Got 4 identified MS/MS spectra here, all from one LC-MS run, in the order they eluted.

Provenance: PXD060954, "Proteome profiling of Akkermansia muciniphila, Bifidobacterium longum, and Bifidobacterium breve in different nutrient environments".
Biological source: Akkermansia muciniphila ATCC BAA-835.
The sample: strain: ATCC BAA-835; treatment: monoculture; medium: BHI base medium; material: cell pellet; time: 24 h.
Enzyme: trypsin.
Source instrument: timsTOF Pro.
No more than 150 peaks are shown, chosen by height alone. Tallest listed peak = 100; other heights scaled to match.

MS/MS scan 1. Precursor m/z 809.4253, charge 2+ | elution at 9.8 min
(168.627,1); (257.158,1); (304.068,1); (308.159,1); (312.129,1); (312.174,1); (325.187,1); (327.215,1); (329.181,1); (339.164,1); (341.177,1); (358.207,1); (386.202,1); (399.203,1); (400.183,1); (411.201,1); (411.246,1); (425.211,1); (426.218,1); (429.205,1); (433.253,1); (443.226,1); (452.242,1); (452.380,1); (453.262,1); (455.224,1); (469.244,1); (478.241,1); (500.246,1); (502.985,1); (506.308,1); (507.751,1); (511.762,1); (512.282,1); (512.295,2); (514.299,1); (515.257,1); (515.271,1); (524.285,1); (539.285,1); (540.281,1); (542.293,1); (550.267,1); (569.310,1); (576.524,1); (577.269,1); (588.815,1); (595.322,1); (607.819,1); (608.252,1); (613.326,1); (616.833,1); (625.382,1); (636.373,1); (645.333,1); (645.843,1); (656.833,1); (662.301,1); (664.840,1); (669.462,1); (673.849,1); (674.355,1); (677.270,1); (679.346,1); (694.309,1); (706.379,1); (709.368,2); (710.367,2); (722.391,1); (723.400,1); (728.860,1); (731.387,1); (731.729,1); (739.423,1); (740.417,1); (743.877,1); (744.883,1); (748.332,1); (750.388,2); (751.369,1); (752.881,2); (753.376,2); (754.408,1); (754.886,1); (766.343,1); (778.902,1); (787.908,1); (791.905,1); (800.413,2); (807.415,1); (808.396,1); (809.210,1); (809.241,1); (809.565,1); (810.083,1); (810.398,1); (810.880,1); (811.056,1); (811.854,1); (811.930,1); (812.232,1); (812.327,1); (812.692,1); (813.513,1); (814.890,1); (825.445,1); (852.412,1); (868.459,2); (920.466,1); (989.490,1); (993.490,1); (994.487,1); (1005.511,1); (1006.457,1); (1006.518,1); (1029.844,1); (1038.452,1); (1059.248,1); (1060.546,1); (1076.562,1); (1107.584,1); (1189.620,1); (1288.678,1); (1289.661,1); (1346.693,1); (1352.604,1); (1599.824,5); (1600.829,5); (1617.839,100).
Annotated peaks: y2 (312.174), b4 (329.181), a5 (358.207), b5 (386.202), y3 (411.246), b6-H2O (425.211), b6 (443.226), y4 (512.295), a7 (514.299), b7-H2O (524.285), b7 (542.293), b8-H2O (595.322), y11-H2O^2+ (607.819), b8 (613.326), y11^2+ (616.833), y5 (625.382), y12^2+ (645.333), y13-H2O^2+ (664.840), y13^2+ (673.849), y14^2+ (709.368), y6-NH3 (722.391), y6-NH3 13C (723.400), y6 (739.423), y15-H2O^2+ (743.877), b9 (750.388), y15^2+ (752.881), y15^2+ 13C (753.376), parent-H2O^2+ (800.413), y7 (868.459), b11 (993.490), b11 13C (994.487), y8 (1005.511), y8 13C (1006.518), y9 (1076.562), b14-H2O (1288.678), y12 (1289.661), y13 (1346.693), parent (1617.839)
Candidate: ISAGGGVAHENITVHR
Match confidence: very likely
Runners-up: none
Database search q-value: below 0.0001 | Protein: GDP-mannose pyrophosphatase (Amuc_0001, B2UL59) | Organism: Akkermansia muciniphila

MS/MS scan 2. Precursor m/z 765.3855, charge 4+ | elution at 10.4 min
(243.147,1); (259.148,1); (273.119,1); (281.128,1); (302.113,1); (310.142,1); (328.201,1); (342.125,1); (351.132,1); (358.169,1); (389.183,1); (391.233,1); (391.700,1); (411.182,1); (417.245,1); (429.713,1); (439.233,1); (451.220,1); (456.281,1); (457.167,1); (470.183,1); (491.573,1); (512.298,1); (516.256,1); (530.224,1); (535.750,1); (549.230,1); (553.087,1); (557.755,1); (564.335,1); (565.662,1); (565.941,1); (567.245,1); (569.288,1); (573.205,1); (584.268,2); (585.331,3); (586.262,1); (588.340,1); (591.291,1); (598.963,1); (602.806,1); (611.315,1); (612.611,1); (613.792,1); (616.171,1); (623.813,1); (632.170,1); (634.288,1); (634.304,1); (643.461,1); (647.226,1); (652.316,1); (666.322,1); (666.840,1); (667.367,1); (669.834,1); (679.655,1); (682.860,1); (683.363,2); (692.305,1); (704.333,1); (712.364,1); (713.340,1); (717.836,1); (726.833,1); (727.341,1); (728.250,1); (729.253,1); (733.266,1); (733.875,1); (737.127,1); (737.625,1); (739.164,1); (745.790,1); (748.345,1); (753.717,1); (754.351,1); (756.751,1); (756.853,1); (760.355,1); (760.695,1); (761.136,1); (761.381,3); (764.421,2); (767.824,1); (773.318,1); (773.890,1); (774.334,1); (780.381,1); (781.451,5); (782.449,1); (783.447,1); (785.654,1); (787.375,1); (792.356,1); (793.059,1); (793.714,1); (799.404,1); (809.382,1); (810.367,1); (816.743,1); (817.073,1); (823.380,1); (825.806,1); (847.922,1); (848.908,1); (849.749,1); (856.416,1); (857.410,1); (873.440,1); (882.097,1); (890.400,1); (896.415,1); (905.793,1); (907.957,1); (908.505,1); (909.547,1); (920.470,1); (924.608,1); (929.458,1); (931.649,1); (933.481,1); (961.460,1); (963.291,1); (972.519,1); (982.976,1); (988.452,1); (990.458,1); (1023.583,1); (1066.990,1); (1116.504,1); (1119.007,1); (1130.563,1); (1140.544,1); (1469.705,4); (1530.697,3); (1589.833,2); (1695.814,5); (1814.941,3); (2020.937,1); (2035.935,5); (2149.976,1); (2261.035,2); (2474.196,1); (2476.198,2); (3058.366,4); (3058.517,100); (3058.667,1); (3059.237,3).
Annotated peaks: y8^2+ (391.233), y4 (417.245), y10^2+ (512.298), y6 (585.331), b5 (611.315), b11-H2O^2+ (613.792), y7-NH3 (667.367), y13^2+ (682.860), b6 (712.364), b13-NH3^2+ (726.833), parent-NH3^4+ (761.136), y8 (781.451), y8 13C (782.449), y8 13C2 (783.447), b7 (799.404), y23^3+ (816.743), y23^3+ 13C (817.073), b15^2+ (847.922), b8 (856.416), y17^2+ (907.957), y9 (909.547), y10 (1023.583), b19-NH3^2+ (1066.990), b10 (1116.504), y21^2+ (1130.563), b13 (1469.705), y15 (1589.833), y17 (1814.941), b18 (2035.935), b19 (2149.976), b20-NH3 (2261.035), b22 (2474.196), parent (3058.517)
Candidate: DRLPETSGMEKPQPQPEDNKPVPAAAQK
Match confidence: very likely
Runners-up: none
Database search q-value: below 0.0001 | Protein: von Willebrand factor type A (Amuc_1777, B2UMN9) | Organism: Akkermansia muciniphila

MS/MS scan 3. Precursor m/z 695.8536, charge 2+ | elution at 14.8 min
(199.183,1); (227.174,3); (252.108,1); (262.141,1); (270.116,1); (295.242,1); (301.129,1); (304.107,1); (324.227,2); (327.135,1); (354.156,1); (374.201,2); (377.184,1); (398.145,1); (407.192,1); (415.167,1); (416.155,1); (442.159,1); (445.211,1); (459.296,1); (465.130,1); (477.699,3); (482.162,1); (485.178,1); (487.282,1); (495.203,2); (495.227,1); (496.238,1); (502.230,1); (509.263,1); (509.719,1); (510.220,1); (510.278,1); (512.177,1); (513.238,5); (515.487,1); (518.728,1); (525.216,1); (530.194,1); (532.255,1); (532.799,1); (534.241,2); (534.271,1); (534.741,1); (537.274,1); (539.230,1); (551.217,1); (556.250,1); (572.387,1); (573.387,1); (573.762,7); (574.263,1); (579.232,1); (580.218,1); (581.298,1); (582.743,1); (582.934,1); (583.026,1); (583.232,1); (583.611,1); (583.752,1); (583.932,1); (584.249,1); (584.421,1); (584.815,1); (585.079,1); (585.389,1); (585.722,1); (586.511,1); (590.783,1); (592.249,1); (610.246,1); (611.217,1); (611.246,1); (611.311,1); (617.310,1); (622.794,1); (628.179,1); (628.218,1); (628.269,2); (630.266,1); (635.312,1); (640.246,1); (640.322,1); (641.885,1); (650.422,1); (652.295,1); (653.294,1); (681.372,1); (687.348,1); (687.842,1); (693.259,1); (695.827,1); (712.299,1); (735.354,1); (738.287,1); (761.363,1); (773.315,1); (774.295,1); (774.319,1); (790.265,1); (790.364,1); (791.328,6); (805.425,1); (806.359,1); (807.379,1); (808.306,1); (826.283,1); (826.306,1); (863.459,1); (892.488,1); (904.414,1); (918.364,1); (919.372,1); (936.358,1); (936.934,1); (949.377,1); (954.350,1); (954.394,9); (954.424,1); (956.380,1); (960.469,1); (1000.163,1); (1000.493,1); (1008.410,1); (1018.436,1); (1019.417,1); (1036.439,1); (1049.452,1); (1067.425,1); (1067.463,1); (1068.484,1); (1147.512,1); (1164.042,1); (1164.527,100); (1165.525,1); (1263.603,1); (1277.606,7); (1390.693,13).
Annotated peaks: b2 (227.174), int HN (252.108), y2 (262.141), b3 (324.227), int YY (327.135), int YDH (416.155), int YYD (442.159), y7^2+ (477.699), int DHND (482.162), y4-H2O (495.227), y4 (513.238), int YDHN (530.194), y8^2+ (534.241), y8^2+ 13C (534.741), y9-H2O^2+ (573.762), y9-H2O^2+ 13C (574.263), b10^2+ (622.794), y5 (628.269), int PLYYD (652.295), y6-H2O (773.315), y6-NH3 (774.295), y6-H2O 13C (774.319), y6 (791.328), y7 (954.394), y9 (1164.527), y9 13C (1165.525), y10 (1277.606), parent (1390.693)
Candidate: ILPLYYDHNDK
Match confidence: near certain
Runners-up: none
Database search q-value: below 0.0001 | Protein: Alpha-glucan phosphorylase (Amuc_0235, B2UMC9) | Organism: Akkermansia muciniphila

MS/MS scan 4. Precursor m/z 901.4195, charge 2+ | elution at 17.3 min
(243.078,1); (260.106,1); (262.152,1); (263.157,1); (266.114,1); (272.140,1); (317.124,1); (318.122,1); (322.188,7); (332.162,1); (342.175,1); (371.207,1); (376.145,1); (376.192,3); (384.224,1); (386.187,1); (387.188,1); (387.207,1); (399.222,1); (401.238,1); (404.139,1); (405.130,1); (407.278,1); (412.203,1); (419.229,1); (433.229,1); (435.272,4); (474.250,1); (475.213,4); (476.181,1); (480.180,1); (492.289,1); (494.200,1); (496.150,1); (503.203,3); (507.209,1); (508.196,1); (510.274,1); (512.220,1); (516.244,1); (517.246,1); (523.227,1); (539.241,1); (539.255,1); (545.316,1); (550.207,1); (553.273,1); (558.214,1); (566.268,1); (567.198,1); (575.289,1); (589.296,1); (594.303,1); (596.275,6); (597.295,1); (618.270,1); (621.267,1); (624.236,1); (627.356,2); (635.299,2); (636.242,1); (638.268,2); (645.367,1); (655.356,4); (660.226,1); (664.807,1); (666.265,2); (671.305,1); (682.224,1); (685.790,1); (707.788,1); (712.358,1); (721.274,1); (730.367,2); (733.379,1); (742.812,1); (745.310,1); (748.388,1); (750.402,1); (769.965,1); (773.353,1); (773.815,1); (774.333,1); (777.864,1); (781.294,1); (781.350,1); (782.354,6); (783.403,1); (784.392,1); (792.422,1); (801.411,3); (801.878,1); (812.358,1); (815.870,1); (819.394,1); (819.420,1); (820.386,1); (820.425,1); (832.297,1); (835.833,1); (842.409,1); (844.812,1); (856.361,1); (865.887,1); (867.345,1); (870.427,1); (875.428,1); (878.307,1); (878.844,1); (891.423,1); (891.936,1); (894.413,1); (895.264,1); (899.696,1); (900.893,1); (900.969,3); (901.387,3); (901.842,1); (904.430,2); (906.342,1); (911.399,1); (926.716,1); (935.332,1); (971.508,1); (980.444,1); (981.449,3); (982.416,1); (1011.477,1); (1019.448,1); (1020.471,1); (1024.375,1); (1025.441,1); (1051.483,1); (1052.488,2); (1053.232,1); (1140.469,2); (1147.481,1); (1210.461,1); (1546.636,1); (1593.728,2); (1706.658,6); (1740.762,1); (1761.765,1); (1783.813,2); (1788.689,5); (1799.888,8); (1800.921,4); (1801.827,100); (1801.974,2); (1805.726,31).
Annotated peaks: y2 (262.152), b3 (322.188), a4 (407.278), b4 (435.272), b5 (492.289), y5 (597.295), a6 (627.356), b6 (655.356), y15^2+ (865.887), y10 (1147.481), y14 (1593.728), parent (1801.827)
Candidate: AHLLGYGC[+57.0215]FADYATSR
Match confidence: very likely
Runners-up: none
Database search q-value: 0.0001 | Protein: oligopeptidase A (Amuc_2167, B2UPU6) | Organism: Akkermansia muciniphila
Likely co-fragmented peptide: GVETFTLAPAGTSSSMSR/2 at m/z 899.94, with b4 (387.188), b6 (635.299), b7 (748.388), y8 (812.358), b8 (819.420), y10 (980.444), y11 (1051.483)